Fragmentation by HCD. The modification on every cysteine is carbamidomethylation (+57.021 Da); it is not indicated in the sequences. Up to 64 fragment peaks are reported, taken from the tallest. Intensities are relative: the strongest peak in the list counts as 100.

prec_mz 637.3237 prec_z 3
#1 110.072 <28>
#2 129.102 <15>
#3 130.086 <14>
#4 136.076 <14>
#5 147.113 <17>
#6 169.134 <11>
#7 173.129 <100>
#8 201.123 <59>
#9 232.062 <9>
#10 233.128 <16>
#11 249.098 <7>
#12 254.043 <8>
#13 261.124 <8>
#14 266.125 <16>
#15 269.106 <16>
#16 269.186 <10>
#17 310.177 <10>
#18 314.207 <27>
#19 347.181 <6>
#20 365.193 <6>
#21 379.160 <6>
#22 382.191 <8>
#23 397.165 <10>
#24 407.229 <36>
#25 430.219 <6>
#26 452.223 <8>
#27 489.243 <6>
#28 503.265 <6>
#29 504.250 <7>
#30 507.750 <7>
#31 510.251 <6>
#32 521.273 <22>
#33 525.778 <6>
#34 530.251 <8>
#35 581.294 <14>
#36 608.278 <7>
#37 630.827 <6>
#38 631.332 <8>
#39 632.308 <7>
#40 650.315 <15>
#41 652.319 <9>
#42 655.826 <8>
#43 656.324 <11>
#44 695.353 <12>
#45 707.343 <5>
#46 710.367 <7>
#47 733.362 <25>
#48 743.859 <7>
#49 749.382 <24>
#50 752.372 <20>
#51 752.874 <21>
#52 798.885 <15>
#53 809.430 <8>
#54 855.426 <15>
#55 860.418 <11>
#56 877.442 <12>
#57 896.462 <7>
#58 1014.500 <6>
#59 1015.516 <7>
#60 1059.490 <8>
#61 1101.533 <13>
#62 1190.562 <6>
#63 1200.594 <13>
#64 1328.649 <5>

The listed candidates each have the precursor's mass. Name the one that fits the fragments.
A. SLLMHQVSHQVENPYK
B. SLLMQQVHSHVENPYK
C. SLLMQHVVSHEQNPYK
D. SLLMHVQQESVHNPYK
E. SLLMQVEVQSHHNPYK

Best fit: A
Compare the matched b and y ions: 24 for A, 15 for B, 16 for C, 14 for D and 11 for E.

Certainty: firm, 99%
What each peak is: y1 147.113, y2 310.177, y3 407.229, y4 521.273, y5 650.315, y6 749.382, y7 877.442, y8 1014.500, y8(2+) 507.750, y9 1101.533, y10 1200.594, y11 1328.649, y12(2+) 733.362, y13(2+) 798.885, y14(2+) 855.426, b2 201.123, b3 314.207, b6 710.367, b7 809.430, b8 896.462, b10(2+) 581.294, b11(2+) 630.827, b12(2+) 695.353, b13(2+) 752.372, y1-18 129.102, y1-17 130.086, y4-18 503.265, y4-17 504.250, y5-18 632.308, y7-17 860.418, y7-18(2+) 430.219, y11-18(2+) 655.826, y11-17(2+) 656.324, b9-18 1015.516, b13-17(2+) 743.859, a2 173.129, PY-28 internal 233.128, PY internal 261.124, HQ internal 266.125, MH internal 269.106, HQV internal 365.193, LMH internal 382.191, MHQ internal 397.165, HQVS internal 452.223, LMHQ internal 510.251, Imm-H 110.072, Imm-Y 136.076, b11(2+) M+1 631.332, b13(2+) M+1 752.874